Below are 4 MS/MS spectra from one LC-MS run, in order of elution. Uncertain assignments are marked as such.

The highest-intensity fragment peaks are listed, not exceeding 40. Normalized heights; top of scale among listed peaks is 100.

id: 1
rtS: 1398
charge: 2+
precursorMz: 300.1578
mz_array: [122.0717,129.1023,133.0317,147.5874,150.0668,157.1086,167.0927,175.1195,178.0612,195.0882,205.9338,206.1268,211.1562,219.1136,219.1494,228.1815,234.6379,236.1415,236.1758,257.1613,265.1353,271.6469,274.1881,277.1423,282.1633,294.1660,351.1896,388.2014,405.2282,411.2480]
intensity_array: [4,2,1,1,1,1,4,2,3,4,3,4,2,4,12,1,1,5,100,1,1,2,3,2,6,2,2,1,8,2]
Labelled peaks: none
ID: not identified

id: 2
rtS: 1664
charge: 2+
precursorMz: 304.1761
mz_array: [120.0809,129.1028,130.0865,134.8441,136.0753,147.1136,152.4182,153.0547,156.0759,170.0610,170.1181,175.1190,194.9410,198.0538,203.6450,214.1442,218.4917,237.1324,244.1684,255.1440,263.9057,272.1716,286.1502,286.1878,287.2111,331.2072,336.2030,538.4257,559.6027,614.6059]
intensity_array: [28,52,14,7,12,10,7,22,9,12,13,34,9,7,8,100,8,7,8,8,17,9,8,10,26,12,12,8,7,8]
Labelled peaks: none
ID: not identified

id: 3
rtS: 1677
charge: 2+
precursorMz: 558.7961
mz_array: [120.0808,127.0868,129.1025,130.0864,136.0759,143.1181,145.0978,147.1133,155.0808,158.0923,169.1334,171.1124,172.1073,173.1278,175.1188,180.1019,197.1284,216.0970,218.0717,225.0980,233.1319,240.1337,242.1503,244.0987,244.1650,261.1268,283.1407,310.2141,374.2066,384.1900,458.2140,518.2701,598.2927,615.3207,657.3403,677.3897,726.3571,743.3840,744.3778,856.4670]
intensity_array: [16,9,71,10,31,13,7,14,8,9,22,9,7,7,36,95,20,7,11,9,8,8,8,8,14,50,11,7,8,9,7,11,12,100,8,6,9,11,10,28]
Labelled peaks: 175.1188 -> y1+ +R; 518.2701 -> y5+; 615.3207 -> y6+ +P; 743.3840 -> y7+ +Q; 856.4670 -> y8+ +L; 261.1268 -> b2+ +LM[+15.9949]; 374.2066 -> b3+ +L; 158.0923 -> y1-NH3+; 598.2927 -> y6-NH3+; 726.3571 -> y7-NH3+; 197.1284 -> b2-CH4SO+; 310.2141 -> b3-CH4SO+; 233.1319 -> a2+; 283.1407 -> int(QPG); 384.1900 -> int(PGQT)
ID: LM[+15.9949]LQPGQTGR 85%
Share of listed intensity explained: 44%; Backbone bonds with an ion: 5 of 9; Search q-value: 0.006; Stretches of unproven order: L1-M2, G6-G9

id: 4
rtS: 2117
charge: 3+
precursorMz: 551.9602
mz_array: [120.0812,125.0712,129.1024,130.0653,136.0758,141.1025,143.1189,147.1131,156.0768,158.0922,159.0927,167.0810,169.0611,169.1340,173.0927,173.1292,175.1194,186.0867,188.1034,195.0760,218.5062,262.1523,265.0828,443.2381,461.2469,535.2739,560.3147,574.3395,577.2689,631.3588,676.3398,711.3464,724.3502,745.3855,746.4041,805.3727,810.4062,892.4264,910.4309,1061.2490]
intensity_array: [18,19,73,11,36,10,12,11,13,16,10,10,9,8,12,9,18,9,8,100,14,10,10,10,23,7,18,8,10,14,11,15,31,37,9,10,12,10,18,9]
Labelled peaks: 175.1194 -> y1+ +R; 461.2469 -> y4+ +NTA; 560.3147 -> y5+ +V; 631.3588 -> y6+ +A; 745.3855 -> y7+ +N; 186.0867 -> b2+ +GQ; 711.3464 -> b7+; 810.4062 -> b8+ +V; 443.2381 -> y4-H2O+; 169.0611 -> b2-NH3+; 158.0922 -> a2+
ID: GQNKPADVVNAVNTAR 99%
Share of listed intensity explained: 26%; Backbone bonds with an ion: 8 of 15; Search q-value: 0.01; Stretches of unproven order: G1-Q2, N3-D7, N13-A15

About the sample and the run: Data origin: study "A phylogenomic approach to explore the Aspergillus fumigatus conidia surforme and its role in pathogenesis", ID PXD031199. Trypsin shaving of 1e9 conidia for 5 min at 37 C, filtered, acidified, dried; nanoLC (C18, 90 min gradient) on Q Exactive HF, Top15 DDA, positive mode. Experimental condition: material: conidial surface peptides (trypsin shaving); medium: potato dextrose agar. Enzyme used for proteolysis: trypsin. The spectra were recorded on Q Exactive HF.